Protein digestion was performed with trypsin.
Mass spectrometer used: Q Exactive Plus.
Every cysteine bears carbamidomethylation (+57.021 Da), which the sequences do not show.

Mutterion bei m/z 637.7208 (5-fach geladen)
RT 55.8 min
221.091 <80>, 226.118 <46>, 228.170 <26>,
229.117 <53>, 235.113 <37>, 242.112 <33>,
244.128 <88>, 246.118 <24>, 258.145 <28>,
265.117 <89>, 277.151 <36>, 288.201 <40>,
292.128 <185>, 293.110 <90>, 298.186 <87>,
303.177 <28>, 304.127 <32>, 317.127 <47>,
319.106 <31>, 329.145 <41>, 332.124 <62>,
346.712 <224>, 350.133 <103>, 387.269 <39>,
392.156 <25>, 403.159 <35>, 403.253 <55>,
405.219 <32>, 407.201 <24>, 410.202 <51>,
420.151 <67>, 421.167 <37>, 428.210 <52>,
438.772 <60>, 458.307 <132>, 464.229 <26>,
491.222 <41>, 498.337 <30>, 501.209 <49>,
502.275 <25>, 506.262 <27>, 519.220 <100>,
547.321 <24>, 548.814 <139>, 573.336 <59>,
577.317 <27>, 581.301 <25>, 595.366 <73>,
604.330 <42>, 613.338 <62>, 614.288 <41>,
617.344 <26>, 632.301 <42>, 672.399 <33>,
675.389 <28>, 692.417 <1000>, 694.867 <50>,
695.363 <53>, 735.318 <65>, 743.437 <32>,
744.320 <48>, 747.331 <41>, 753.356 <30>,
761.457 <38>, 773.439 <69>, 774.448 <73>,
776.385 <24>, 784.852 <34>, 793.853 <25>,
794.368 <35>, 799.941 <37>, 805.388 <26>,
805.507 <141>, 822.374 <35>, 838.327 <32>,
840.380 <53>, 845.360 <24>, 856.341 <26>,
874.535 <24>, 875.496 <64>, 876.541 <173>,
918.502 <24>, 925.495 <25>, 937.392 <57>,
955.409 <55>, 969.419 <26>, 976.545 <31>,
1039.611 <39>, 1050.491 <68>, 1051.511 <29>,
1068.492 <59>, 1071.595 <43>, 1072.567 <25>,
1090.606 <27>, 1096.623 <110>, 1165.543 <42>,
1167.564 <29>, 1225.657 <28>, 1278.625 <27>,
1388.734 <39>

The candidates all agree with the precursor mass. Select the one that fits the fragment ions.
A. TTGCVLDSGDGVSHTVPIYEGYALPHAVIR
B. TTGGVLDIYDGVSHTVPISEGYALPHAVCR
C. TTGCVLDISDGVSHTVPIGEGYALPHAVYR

A fits best.

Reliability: confident
Identified fragments:
221.091 → internal GY
226.118 → internal GVS-H2O
229.117 → internal LD
242.112 → b3-H2O
244.128 → internal GVS
265.117 → internal YE-CO
277.151 → internal IY
288.201 → y2
292.128 → internal GYA
293.110 → internal YE
298.186 → y5 2+
317.127 → internal GCV
319.106 → internal TGC
329.145 → internal GDGV
332.124 → internal YEG-H2O
346.712 → y6 2+
350.133 → internal YEG
387.269 → y3
392.156 → a4
403.253 → y7 2+
405.219 → internal PHAV
420.151 → b4
421.167 → internal EGYA
438.772 → y8 2+
458.307 → y4
491.222 → a5
501.209 → b5-H2O
519.220 → b5
548.814 → y10 2+
595.366 → y5
604.330 → y11-H2O 2+
613.338 → y11 2+
614.288 → b6-H2O
632.301 → b6
675.389 → y6-NH3
692.417 → y6
694.867 → y12 2+
695.363 → y12 2+ iso1
735.318 → b15-H2O 2+
744.320 → b15 2+
747.331 → b7
784.852 → b16-H2O 2+
793.853 → b16 2+
799.941 → y14 2+
805.507 → y7
876.541 → y8
1039.611 → y9
1096.623 → y10
1225.657 → y11
1388.734 → y12